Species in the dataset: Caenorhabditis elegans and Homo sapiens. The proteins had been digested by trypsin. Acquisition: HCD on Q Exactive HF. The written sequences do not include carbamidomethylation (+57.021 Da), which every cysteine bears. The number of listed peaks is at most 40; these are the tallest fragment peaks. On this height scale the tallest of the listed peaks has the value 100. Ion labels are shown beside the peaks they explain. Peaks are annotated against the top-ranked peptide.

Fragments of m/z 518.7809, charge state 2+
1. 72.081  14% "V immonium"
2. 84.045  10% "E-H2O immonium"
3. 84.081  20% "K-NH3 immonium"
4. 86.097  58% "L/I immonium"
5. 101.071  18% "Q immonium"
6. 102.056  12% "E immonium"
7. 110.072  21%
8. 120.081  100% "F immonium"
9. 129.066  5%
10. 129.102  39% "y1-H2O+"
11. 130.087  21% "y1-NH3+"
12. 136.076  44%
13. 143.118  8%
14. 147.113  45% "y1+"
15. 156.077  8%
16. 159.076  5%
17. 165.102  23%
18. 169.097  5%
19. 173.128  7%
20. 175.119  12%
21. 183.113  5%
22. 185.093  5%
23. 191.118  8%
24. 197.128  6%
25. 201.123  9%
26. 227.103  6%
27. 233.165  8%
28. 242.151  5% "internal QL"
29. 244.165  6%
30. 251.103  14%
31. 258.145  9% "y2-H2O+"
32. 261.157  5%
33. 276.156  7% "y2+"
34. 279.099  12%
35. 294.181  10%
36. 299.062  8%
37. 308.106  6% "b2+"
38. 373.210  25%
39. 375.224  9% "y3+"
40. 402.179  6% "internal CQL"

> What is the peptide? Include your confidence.
FCQLIVEK
Confidence in the match: near certain, 99%

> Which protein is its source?
V-type proton ATPase 116 kDa subunit a 2 (vha-5, G5EEK9, Caenorhabditis elegans), residues 12 to 19.